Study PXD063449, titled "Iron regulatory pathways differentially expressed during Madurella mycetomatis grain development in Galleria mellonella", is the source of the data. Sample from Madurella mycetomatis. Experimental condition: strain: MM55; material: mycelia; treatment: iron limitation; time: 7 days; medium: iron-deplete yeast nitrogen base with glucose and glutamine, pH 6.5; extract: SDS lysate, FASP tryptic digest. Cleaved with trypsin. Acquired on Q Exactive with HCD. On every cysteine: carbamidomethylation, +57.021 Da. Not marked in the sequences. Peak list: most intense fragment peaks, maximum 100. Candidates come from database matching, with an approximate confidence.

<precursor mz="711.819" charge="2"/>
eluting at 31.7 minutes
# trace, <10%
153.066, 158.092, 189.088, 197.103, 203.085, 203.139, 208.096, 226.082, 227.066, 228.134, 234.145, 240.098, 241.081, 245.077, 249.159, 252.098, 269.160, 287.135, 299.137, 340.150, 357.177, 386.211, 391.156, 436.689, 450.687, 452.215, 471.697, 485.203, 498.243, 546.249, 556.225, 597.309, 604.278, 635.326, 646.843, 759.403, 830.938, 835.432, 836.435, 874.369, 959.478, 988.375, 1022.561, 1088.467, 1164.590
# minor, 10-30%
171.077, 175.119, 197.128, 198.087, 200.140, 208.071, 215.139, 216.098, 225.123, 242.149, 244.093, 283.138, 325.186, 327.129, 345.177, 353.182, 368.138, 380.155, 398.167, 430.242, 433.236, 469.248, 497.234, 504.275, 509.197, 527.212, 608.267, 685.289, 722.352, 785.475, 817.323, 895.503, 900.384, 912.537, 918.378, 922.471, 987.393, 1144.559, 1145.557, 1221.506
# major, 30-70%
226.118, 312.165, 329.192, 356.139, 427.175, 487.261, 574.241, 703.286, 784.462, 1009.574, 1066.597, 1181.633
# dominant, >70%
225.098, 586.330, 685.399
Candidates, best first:
1. SHMAFENTSTNIA: 99%
Monoisotopic mass: 1421.6245 Da; Explained intensity: 21%; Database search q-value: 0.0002; Taxon: Madurella mycetomatis; Specificity: one end was not made by the enzyme; Stretches of unproven order: S1-H2, S9-N11, I12-A13
Matched peaks: 203.14 y2; 225.10 b2; 356.14 b3; 427.18 b4; 574.24 b5; 703.29 b6; 817.32 b7; 918.38 b8; 450.69 b8-18^2+; 987.39 b9-18; 988.38 b9-17; 197.10 a2; 546.25 a5